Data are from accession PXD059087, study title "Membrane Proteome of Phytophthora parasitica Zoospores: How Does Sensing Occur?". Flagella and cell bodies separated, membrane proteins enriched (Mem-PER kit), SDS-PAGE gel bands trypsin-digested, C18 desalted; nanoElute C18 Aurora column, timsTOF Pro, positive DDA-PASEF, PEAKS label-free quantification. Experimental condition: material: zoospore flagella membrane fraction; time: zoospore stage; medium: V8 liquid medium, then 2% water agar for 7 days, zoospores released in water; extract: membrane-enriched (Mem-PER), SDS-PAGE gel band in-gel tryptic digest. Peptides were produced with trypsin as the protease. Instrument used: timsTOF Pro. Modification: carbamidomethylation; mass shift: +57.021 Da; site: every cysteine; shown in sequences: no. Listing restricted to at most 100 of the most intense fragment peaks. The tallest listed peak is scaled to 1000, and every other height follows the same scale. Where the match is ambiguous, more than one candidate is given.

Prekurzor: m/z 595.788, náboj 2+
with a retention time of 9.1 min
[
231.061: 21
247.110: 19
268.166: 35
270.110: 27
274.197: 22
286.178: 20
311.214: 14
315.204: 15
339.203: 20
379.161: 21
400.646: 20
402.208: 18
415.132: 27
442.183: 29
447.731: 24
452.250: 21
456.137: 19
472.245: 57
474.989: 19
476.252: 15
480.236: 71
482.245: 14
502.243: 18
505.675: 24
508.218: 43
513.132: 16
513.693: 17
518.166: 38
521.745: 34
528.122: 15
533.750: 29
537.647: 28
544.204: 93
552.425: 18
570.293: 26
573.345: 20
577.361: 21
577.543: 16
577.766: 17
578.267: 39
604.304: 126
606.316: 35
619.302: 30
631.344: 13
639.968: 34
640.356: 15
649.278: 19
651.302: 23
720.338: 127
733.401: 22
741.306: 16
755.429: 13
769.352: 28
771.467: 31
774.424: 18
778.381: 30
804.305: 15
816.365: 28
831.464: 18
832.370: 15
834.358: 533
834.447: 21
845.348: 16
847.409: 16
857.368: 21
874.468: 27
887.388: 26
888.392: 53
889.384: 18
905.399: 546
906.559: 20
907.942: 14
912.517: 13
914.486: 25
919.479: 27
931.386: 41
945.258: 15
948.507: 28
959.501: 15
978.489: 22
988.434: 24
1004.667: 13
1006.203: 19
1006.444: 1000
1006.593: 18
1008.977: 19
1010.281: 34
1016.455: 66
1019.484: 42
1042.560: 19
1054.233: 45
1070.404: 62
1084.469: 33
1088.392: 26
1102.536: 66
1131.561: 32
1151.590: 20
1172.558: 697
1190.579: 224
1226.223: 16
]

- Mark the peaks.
  476.25 y4; 604.30 y5; 834.36 y7; 905.40 y8; 1006.44 y9; 286.18 b3; 472.25 b5; 1016.46 b10; 887.39 y8-H2O; 988.43 y9-H2O; 268.17 b3-H2O; 339.20 b4-H2O; 231.06 int(DD)

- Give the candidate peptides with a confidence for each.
  ALTADDQDSVR, probability 99%

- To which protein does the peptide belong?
  Serine/threonine-protein phosphatase 2A 65 kDa regulatory subunit A gamma isoform (AM587_10004759, W2KR77), residues 205 to 215; number of other genes with the same peptide: 2.

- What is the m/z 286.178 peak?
  m/z: 286.178 | Ion: b3 | Description: the first 3 residues (ALT), charge 1+